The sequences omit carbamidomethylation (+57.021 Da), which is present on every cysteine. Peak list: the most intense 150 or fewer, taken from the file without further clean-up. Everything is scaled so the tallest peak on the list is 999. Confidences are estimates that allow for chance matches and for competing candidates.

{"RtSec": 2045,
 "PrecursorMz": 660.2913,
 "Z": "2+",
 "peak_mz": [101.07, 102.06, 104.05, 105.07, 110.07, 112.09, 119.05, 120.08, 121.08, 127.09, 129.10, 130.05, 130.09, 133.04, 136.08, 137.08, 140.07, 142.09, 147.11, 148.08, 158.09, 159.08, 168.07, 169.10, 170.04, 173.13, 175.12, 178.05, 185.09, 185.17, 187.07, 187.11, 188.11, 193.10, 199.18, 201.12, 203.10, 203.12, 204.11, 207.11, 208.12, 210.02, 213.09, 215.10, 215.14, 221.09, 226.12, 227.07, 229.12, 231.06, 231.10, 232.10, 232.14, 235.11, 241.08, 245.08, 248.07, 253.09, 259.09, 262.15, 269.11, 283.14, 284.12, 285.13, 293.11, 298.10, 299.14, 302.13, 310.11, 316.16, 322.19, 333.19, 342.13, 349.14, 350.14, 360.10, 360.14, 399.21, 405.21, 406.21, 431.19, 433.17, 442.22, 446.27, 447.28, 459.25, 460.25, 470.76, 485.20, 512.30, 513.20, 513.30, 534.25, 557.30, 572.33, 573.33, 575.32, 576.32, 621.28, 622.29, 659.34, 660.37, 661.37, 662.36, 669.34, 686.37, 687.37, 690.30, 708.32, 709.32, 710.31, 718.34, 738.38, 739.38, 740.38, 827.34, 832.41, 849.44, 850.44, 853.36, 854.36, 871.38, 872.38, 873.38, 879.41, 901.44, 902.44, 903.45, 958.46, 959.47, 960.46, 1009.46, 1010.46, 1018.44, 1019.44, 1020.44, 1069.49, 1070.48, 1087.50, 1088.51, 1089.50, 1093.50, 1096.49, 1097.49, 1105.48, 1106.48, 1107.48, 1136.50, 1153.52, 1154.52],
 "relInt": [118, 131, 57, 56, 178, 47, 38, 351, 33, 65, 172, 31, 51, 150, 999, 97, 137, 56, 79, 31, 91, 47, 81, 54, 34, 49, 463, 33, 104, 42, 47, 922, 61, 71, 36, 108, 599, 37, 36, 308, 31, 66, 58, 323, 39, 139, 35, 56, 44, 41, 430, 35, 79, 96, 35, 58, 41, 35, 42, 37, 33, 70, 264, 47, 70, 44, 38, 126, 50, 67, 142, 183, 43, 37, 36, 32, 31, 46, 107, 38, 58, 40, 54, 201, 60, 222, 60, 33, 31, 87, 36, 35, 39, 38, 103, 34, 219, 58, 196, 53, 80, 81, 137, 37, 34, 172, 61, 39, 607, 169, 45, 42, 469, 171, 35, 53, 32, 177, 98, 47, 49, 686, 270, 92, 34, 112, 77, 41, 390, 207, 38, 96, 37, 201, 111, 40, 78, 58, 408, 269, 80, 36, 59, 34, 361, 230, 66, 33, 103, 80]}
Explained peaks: immonium E (102.06), immonium R-17 (112.09), immonium F (120.08), immonium F 13C (121.08), immonium Y (136.08), immonium Y 13C (137.08), y1-17 (158.09), y1 (175.12), a2 (187.11), a2 13C (188.11), SF-28 internal (207.11), SF-28 internal 13C (208.12), b2 (215.10), SF internal (235.11), b3-18 (284.12), b3-18 13C (285.13), b3 (302.13), y3 (405.21), b4-18 (431.19), SFYS internal (485.20), y4 (534.25), y5 (621.28), y5 13C (622.29), y6-18 (690.30), y6 (708.32), y6 13C (709.32), y6 13C2 (710.31), y7-18 (853.36), y7-18 13C (854.36), y7 (871.38), y7 13C (872.38), y7 13C2 (873.38), y8 (1018.44), y8 13C (1019.44), y8 13C2 (1020.44), y9 (1105.48), y9 13C (1106.48), y9 13C2 (1107.48)
Suggested sequence: DVSFYSSETER
Conf.: high
Next best: none
PTMs: none | Monoisotopic mass: 1318.5677 Da | Intensity explained: 44% | Cleavages seen: 8 of 10 | Residues whose order the peaks leave open: D1-V2, T9-E10
Likely also present: TEEGYYEITGR, charge 2, m/z 659.30; its peaks: b2 (231.10), y2 (232.14), y3 (333.19), b3 (360.14), y4 (446.27), y5 (575.32), y6 (738.38), y7 (901.44), y8 (958.46), y9 (1087.50)

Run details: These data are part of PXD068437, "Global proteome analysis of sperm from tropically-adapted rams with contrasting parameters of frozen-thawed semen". In terms of species, the sample is from Ovis aries. Experimental condition: strain: hair sheep. Digest: trypsin. The data come from Q Exactive Plus.